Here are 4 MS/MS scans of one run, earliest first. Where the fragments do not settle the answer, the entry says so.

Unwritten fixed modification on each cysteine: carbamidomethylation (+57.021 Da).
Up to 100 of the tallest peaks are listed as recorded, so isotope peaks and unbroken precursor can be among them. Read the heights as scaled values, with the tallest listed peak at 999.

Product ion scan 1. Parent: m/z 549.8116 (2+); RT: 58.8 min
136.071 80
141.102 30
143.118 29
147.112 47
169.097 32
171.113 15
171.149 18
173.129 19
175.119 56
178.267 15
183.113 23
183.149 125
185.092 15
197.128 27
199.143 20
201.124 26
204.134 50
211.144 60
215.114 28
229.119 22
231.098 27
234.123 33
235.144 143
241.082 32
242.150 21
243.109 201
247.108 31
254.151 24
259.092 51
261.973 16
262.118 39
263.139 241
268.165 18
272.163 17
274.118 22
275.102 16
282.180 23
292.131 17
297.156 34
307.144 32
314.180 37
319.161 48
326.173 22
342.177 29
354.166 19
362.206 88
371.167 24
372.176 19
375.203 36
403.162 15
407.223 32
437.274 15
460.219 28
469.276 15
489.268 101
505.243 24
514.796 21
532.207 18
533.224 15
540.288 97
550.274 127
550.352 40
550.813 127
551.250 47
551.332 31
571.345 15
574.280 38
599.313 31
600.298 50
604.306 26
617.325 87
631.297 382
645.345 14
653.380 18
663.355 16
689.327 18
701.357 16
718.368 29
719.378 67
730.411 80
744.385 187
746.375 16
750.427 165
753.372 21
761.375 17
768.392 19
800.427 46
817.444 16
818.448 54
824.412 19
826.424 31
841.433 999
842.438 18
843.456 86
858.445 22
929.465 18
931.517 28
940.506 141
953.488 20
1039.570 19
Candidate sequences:
1. APLVTGALGN[Deamidated]GK [0.90]
Monoisotopic mass: 1097.6081 Da
Intensity explained: 9%
Annotated peaks: 489.268 (y5); 617.325 (y7); 600.298 (y7-NH3); 204.134 (y2); 319.161 (y3); 147.112 (y1); 169.097 (b2); 141.102 (a2); 718.368 (y8); 282.180 (b3); 817.444 (y9)

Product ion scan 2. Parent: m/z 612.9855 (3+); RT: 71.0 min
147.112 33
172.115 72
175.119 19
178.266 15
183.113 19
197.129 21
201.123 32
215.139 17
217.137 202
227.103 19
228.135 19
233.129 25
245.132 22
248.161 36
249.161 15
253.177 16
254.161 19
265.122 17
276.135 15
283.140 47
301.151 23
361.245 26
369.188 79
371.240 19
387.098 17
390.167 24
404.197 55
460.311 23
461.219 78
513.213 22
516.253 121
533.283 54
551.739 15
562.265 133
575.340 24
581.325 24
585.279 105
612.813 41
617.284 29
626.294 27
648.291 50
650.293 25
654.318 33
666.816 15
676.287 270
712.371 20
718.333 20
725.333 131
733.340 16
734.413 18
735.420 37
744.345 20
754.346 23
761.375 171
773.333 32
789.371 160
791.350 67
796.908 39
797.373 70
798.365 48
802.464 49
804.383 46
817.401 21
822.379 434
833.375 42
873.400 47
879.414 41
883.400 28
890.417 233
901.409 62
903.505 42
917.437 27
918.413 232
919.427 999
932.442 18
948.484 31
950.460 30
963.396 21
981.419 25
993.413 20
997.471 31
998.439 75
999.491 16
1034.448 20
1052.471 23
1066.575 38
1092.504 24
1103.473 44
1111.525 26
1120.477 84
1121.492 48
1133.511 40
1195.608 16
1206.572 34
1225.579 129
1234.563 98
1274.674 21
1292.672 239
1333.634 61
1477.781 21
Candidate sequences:
1. MIN[Deamidated]GKPEYTGAVDVLTK [0.90]
Monoisotopic mass: 1835.9339 Da
Intensity explained: 14%
Protein match: Mitochondrial 2-oxoglutarate/malate carrier protein (g.40966, A0A1B6FLT0)
Annotated peaks: 1292.672 (y12); 217.137 (a2); 802.464 (y8); 903.505 (y9); 796.908 (y15++); 1066.575 (y10); 248.161 (y2); 147.112 (y1); 361.245 (y3); 1092.504 (b10); 575.340 (y5); 460.311 (y4); 754.346 (b7-NH3); 245.132 (b2); 1477.781 (y14); 1274.674 (y12-H2O); 1195.608 (y11)

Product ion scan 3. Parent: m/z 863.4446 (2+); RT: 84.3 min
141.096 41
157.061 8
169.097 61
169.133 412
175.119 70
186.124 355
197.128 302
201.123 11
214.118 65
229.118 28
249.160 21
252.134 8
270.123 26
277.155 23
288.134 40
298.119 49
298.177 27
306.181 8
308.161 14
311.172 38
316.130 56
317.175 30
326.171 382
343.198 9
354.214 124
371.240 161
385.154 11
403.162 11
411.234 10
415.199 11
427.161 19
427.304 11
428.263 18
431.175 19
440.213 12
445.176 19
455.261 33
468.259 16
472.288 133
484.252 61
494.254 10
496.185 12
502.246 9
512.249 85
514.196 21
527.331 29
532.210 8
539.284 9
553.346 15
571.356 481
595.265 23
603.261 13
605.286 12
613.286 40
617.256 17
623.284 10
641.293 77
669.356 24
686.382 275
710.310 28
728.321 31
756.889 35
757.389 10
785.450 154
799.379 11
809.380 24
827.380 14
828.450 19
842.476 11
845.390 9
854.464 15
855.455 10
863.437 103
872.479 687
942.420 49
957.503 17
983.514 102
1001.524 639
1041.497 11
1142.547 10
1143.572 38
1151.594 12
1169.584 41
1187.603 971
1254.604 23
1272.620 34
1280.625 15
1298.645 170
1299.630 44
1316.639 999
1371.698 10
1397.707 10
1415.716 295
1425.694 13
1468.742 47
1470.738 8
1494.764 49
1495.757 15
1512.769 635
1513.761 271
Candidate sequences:
1. NVPVEWESVDVTPVR [0.99]
Monoisotopic mass: 1724.8733 Da
Intensity explained: 88%
Protein match: isocitrate dehydrogenase (NAD(+)) (g.35373, A0A1B6EX06)
Annotated peaks: 1316.639 (y11); 1187.603 (y10); 872.479 (y8); 1001.524 (y9); 1512.769 (y13); 571.356 (y5); 169.133 (VP-CO internal); 326.171 (PVE internal); 186.124 (a2); 197.128 (VP internal); 1415.716 (y12); 686.382 (y6); 1513.761 (y13 13C); 1298.645 (y11-H2O); 371.240 (y3); 785.450 (y7); 472.288 (y4); 354.214 (y3-NH3); 983.514 (y9-H2O); 512.249 (PVEW internal); 641.293 (PVEWE internal); 175.119 (y1); 214.118 (b2); 316.130 (EW internal); 298.119 (EW-H2O internal); 1494.764 (y13-H2O); 1299.630 (y11-NH3); 1169.584 (y10-H2O); 288.134 (EW-CO internal); 311.172 (b3); 756.889 (y13++); 455.261 (y4-NH3); 728.321 (PVEWES internal); 229.118 (VE internal); 298.177 (VTP internal); 669.356 (y6-NH3); 1254.604 (b11); 431.175 (ESVD internal); 1495.757 (y13-H2O 13C); 553.346 (y5-H2O); 308.161 (PVE-H2O internal); 403.162 (WES internal); 201.123 (VT internal); 415.199 (VEW internal); 855.455 (y8-NH3); 757.389 (y13++ 13C); 1397.707 (y12-H2O); 539.284 (b5)

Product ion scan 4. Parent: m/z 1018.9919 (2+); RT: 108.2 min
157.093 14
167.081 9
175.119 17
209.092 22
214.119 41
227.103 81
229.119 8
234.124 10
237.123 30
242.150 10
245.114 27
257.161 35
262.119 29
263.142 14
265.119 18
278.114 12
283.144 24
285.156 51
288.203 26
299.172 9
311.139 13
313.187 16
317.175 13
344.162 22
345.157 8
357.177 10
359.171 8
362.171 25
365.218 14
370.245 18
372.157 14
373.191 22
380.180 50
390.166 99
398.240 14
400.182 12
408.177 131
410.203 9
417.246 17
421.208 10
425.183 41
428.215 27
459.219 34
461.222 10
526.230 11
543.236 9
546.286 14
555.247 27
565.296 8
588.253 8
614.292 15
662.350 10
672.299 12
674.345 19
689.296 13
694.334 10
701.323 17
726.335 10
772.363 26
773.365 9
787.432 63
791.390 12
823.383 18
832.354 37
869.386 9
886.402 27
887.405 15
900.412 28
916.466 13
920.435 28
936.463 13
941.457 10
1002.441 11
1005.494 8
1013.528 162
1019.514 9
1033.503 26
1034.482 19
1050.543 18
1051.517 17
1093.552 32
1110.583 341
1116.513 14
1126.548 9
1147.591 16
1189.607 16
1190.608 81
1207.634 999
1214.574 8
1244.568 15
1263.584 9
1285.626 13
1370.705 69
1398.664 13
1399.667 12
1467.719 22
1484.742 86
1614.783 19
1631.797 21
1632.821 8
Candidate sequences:
1. GVGAIDPSKDWSANFTQML [0.70]
Annotated peaks: 285.156 (b4); 214.119 (b3); 257.161 (a4); 373.191 (y3-H2O); 370.245 (a5); 398.240 (b5); 263.142 (y2); 1398.664 (b14); 1399.667 (b14 13C); 1126.548 (b11)

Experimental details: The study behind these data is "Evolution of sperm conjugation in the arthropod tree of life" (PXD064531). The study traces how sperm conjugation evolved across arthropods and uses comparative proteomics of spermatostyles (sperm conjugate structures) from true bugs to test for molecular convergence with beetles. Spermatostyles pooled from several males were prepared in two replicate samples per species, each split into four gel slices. The sample: organism: Cuerna striata; material: spermatostyles (pooled from several males); extract: SDS-PAGE gel slice, in-gel tryptic digest; fraction: gel slice 4. Proteolysis was carried out with trypsin. Instrument = Orbitrap Fusion Lumos.